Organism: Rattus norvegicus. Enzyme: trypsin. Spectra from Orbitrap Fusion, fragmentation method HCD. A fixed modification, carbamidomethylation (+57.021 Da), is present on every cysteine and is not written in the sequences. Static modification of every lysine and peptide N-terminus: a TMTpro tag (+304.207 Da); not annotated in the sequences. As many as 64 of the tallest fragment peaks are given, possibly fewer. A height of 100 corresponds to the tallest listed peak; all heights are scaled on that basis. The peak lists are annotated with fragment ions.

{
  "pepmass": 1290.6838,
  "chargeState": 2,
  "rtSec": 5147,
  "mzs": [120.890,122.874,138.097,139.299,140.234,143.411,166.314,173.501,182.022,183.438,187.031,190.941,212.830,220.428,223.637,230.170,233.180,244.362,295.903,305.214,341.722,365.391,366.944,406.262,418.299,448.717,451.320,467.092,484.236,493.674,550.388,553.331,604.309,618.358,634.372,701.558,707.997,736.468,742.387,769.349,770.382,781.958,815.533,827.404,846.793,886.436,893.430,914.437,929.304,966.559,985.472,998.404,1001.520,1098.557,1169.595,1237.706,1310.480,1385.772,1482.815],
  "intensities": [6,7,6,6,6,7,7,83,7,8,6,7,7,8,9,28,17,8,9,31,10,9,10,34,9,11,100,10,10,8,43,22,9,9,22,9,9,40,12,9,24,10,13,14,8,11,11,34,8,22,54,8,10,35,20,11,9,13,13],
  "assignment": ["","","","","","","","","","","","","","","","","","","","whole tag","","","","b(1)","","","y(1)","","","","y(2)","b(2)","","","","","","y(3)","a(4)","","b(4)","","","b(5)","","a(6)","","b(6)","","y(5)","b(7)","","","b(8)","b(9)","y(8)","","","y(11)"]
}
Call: TFGCGSAIASSSLATEWVK - 0.99
Mods: only the fixed ones; Precursor mass error: -0.8 ppm; Bonds covered: 13 of 18; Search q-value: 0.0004; Source protein: Iron-sulfur cluster assembly enzyme ISCU (Iscu, F6T7V8); Location: 92-110; Measured neutral mass: 2579.353 Da